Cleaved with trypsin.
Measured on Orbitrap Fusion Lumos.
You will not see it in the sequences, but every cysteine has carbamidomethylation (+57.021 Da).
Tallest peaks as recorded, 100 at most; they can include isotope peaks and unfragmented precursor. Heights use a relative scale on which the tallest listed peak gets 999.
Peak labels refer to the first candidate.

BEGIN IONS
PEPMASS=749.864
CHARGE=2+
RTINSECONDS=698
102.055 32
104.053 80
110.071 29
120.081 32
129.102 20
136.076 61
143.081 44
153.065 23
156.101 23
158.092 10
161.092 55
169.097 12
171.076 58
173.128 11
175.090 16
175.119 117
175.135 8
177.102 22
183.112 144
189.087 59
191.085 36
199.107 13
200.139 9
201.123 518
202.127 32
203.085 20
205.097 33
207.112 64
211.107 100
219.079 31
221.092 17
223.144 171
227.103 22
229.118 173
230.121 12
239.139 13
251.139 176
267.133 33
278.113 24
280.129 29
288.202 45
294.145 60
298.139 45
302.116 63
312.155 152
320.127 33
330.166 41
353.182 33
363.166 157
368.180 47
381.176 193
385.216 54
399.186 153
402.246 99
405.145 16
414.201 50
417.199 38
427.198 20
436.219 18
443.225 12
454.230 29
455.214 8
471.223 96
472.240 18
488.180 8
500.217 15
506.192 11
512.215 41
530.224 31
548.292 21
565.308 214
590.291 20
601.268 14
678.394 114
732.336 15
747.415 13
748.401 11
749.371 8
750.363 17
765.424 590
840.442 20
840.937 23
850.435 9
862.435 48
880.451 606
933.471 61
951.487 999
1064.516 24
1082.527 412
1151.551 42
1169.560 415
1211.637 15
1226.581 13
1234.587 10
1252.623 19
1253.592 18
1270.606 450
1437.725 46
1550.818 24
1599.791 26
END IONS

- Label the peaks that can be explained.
    175.12 y_1 +R
  288.20 y_2 +I
  402.25 y_3 +N
  565.31 y_4 +Y
  678.39 y_5 +L
  765.42 y_6 +S
  880.45 y_7 +D
  951.49 y_8 +A
  1082.53 y_9 +M
  1169.56 y_10 +S
  1270.61 y_11 +T
  229.12 b_2 +EV
  330.17 b_3 +T
  417.20 b_4 +S
  158.09 y_1-17
  385.22 y_3-17
  747.42 y_6-18
  862.44 y_7-18
  933.47 y_8-18
  1064.52 y_9-18
  1151.55 y_10-18
  211.11 b_2-18
  312.16 b_3-18
  399.19 b_4-18
  530.22 b_5-18
  601.27 b_6-18
  102.06 a_1
  201.12 a_2
  161.09 internal TS-28
  171.08 internal TS-18
  175.09 internal MA-28
  189.09 internal TS
  191.09 internal SM-28
  203.09 internal MA
  219.08 internal SM
  278.11 internal YN
  302.12 internal TSM-18
  320.13 internal TSM
  405.15 internal SMAD
  104.05 imm M
  136.08 imm Y
  202.13 a_2+i
  230.12 b_2+i

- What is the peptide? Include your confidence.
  {"EVTSMADSLYNIR": "high, 99%"}